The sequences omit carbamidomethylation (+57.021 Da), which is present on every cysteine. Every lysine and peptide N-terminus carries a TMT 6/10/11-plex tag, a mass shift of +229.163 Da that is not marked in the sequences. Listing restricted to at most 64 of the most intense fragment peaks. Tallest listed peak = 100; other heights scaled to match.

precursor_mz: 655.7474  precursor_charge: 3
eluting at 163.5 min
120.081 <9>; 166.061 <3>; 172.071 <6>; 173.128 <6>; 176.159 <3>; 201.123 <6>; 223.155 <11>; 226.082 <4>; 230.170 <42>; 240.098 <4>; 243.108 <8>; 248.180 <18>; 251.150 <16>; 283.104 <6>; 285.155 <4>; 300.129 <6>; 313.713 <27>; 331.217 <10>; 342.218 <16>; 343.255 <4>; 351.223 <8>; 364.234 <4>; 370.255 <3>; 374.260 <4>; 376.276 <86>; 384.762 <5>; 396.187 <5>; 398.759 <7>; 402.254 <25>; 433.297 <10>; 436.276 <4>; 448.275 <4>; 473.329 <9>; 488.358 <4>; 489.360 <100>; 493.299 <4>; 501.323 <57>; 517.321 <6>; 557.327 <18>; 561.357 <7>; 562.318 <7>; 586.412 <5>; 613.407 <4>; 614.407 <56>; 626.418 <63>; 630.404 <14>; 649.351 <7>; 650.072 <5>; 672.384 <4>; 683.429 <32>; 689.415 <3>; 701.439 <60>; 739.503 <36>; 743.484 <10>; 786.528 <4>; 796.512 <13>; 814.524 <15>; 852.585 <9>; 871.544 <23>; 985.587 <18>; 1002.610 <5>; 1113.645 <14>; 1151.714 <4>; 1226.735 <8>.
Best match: TAVISIGNQLLHLK [secure, 99%]
Theoretical neutral mass: 1964.2188 Da
Backbone bonds with an ion: 13 of 13
Measured neutral mass: 1964.220 Da
Residues whose order the peaks leave open: none
Fragment matches:
120.081 <9> ?; 166.061 <3> ?; 172.071 <6> internal GN; 173.128 <6> internal IS-CO; 176.159 <3> ?; 201.123 <6> internal IS; 223.155 <11> internal LH-CO; 226.082 <4> ?; 230.170 <42> cleaved tag; 240.098 <4> ?; 243.108 <8> internal NQ; 248.180 <18> ?; 251.150 <16> internal LH; 283.104 <6> ?; 285.155 <4> internal IGN; 300.129 <6> internal GNQ; 313.713 <27> y3^2; 331.217 <10> b1; 342.218 <16> ?; 343.255 <4> ?; 351.223 <8> ?; 364.234 <4> internal LLH; 370.255 <3> y4^2; 374.260 <4> a2; 376.276 <86> y1; 384.762 <5> ?; 396.187 <5> ?; 398.759 <7> ?; 402.254 <25> b2; 433.297 <10> ?; 436.276 <4> ?; 448.275 <4> ?; 473.329 <9> a3; 488.358 <4> ?; 489.360 <100> y2; 493.299 <4> ?; 501.323 <57> b3; 517.321 <6> ?; 557.327 <18> ?; 561.357 <7> ?; 562.318 <7> ?; 586.412 <5> a4; 613.407 <4> ?; 614.407 <56> b4; 626.418 <63> y3; 630.404 <14> ?; 649.351 <7> ?; 650.072 <5> p-NH3^3; 672.384 <4> ?; 683.429 <32> b5-H2O; 689.415 <3> ?; 701.439 <60> b5; 739.503 <36> y4; 743.484 <10> ?; 786.528 <4> a6; 796.512 <13> b6-H2O; 814.524 <15> b6; 852.585 <9> y5; 871.544 <23> b7; 985.587 <18> b8; 1002.610 <5> ?; 1113.645 <14> b9; 1151.714 <4> y8; 1226.735 <8> b10.
Probable co-eluting peptide: ISSLLEEQFQQGK, charge 3, m/z 655.71; its peaks: y2 433.297, b3 517.321, y3 561.357, b4 630.404, y4 689.415, b5 743.484

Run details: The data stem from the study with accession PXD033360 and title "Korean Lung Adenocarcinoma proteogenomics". organism=Homo sapiens. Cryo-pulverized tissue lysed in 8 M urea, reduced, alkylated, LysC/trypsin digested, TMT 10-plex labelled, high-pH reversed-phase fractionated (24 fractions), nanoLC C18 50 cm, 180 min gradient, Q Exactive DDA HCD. Experimental condition: material: lung tissue; clinical group: never-smoker lung adenocarcinoma without EGFR or ALK alteration; extract: tryptic peptides, high-pH reversed-phase fraction, global proteome; fraction: 7. Proteins were proteolysed with trypsin. The fragmentation method was HCD, and the measurements were made on Q Exactive.